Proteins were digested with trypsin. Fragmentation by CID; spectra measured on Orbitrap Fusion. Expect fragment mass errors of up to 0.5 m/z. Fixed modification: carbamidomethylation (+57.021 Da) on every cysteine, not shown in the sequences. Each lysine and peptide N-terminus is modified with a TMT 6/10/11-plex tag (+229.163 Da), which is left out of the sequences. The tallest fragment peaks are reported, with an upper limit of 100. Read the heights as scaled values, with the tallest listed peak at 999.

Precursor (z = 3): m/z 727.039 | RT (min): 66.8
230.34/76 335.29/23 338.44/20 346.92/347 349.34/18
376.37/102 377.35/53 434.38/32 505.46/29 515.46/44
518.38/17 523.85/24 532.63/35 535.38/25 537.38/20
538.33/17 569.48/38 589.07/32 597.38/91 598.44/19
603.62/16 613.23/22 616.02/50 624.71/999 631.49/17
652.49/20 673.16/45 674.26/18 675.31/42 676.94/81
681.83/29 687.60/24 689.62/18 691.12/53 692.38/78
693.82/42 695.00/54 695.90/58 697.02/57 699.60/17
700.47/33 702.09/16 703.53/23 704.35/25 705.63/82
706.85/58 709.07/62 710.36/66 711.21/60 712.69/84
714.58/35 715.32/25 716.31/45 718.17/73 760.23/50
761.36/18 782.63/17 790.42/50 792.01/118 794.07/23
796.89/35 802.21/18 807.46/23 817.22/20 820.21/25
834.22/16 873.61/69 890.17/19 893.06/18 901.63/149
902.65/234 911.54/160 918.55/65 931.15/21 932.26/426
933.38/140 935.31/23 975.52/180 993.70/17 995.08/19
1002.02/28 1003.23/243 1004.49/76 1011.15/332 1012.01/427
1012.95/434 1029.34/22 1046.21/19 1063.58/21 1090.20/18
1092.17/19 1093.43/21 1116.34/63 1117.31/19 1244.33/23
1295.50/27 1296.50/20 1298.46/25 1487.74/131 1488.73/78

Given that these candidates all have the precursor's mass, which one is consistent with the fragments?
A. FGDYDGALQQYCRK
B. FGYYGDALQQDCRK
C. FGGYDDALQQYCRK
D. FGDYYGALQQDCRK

The answer is FGYYGDALQQDCRK, option B.

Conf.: 0.99
Fragment matches: y3++ = 346.92, y1 = 376.37, b2 = 434.38, y7++ = 589.07, b3 = 597.38, b3 isotope = 598.44, y8++ = 624.71, y9++ = 681.83, y3 = 692.38, y10++ = 710.36, y4-NH3 = 790.42, y11++ = 792.01, y4 = 807.46, y12++ = 873.61, b13++ = 902.65, b6 = 932.26, b6 isotope = 933.38, a7 = 975.52, b7 = 1003.23, y6 = 1063.58, b11 = 1487.74, b11 isotope = 1488.73